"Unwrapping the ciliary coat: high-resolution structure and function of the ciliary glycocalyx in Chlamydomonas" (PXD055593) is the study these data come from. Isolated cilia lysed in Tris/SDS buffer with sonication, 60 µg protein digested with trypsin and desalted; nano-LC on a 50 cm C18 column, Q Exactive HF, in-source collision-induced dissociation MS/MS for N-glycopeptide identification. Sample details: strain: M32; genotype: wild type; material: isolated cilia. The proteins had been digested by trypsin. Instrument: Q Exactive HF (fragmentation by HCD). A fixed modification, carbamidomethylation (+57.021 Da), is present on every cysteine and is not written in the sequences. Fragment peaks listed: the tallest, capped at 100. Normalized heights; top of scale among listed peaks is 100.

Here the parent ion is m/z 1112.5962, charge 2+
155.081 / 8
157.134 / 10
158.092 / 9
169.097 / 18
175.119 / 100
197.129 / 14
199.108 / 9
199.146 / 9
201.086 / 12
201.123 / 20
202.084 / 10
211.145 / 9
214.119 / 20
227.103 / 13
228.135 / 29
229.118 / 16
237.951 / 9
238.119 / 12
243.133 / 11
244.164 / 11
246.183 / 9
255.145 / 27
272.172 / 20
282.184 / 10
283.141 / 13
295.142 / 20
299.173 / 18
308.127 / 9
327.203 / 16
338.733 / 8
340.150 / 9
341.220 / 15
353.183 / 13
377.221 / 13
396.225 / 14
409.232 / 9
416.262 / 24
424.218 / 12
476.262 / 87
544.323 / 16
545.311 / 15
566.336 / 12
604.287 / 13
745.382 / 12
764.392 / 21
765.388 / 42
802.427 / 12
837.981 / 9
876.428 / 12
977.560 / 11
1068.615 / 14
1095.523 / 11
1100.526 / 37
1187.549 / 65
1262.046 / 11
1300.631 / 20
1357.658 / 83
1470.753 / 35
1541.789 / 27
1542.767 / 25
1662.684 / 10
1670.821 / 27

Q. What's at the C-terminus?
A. Arginine, symbol R.

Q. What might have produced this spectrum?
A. AAALNLEALGISPEEAEEAAVR
Probability: 0.90
Runners-up: none in contention

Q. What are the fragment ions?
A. 158.092 -> y1-NH3, 175.119 -> y1, 199.108 -> int(PE-CO), 201.086 -> int(EA), 201.123 -> int(IS), 214.119 -> b3, 227.103 -> int(PE), 228.135 -> int(LN), 243.133 -> int(LE), 299.173 -> int(ALN), 327.203 -> b4, 341.220 -> int(LNL), 416.262 -> y4, 424.218 -> b5-NH3, 545.311 -> y5, 745.382 -> y7, 1100.526 -> y10, 1187.549 -> y11, 1300.631 -> y12, 1357.658 -> y13, 1470.753 -> y14, 1541.789 -> y15, 1670.821 -> y16